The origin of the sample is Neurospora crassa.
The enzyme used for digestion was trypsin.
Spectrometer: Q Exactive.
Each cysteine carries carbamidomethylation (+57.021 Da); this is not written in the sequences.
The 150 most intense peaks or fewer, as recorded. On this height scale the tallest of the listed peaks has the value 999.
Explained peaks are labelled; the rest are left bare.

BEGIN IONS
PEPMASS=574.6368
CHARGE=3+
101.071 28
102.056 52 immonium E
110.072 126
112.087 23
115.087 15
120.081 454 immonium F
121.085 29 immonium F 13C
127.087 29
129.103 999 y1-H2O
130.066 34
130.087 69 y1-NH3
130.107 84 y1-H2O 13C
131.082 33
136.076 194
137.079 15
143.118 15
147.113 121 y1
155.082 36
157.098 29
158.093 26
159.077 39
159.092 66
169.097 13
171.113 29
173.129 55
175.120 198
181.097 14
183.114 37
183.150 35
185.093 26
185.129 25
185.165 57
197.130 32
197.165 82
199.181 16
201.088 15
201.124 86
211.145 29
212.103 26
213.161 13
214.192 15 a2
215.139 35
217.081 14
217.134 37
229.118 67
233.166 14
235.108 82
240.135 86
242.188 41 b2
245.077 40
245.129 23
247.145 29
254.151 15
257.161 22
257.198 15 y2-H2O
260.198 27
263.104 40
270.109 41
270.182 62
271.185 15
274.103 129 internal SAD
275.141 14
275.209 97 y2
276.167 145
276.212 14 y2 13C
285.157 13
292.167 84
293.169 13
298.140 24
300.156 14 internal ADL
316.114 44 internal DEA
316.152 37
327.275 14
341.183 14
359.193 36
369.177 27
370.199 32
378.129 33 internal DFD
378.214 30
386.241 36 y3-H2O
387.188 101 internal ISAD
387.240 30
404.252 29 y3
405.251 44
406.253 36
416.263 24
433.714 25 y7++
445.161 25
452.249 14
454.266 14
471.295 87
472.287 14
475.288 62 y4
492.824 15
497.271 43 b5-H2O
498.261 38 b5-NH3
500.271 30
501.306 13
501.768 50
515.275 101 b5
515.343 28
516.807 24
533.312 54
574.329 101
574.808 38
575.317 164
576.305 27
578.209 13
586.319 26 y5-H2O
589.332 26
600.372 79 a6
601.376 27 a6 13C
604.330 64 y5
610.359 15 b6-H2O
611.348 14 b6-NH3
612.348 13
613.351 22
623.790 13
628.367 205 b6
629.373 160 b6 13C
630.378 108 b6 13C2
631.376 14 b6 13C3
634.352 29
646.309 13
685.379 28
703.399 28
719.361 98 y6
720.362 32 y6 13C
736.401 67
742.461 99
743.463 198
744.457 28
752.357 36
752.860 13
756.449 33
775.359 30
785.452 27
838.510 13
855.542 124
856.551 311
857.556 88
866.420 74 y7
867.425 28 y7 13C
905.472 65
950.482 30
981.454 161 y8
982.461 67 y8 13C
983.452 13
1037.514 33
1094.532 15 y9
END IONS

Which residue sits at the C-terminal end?
Lysine, i.e. K.

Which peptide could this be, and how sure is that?
* KISADLIDFDEAEKK (0.99)

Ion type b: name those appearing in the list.
b2, b5 and b6.